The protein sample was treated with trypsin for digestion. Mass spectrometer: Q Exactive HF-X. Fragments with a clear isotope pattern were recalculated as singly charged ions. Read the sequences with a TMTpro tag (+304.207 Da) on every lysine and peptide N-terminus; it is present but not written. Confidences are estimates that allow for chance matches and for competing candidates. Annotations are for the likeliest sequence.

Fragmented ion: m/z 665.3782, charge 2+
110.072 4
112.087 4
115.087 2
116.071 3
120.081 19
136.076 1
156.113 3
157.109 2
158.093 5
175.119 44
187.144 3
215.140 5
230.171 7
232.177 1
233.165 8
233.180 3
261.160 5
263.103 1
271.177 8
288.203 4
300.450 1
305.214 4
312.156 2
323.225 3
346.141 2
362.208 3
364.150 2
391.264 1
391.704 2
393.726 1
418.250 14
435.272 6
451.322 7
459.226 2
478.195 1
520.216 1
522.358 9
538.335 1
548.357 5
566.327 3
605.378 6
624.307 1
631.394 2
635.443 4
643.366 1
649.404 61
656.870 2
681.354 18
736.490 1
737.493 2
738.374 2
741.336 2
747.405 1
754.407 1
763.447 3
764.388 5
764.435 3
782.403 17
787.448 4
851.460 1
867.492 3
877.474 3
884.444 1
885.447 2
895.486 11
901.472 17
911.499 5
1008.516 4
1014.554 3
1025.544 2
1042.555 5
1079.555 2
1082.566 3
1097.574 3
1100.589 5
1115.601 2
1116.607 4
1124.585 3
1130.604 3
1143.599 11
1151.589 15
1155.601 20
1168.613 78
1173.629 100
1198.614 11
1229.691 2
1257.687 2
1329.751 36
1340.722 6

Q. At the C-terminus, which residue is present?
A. That is arginine (R).

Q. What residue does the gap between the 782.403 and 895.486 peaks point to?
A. Spacing 113.083 -> leucine or isoleucine (L/I), residue mass 113.084.

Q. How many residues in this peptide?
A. 8 residues long.

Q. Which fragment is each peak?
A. 649.404 -> y(5), 175.119 -> y(1), 1329.751 -> precursor, 120.081 -> Imm-F, 681.354 -> b(3), 782.403 -> b(4), 418.250 -> y(3)-NH3, 895.486 -> b(5), 271.177 -> y(2)-NH3, 435.272 -> y(3), 1042.555 -> b(6), 158.093 -> y(1)-NH3, 911.499 -> y(7), 548.357 -> y(4), 764.388 -> b(4)-H2O, 112.087 -> Imm-R-NH3, 288.203 -> y(2), 305.214 -> whole tag, 877.474 -> b(5)-H2O, 1014.554 -> a(6), 867.492 -> a(5), 764.435 -> y(6), 362.208 -> TIF internal, 566.327 -> b(2), 346.141 -> FDT-H2O internal, 631.394 -> y(5)-H2O, 656.870 -> precursor-NH3++, 364.150 -> FDT internal, 157.109 -> y(1)-H2O, 747.405 -> y(6)-NH3, 754.407 -> a(4), 391.264 -> a(1), 538.335 -> a(2)

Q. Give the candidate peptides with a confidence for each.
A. NFDTIFLR (confident)

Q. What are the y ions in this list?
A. y1, y2, y3, y4, y5, y6 and y7.

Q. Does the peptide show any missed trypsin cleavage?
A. Zero missed sites.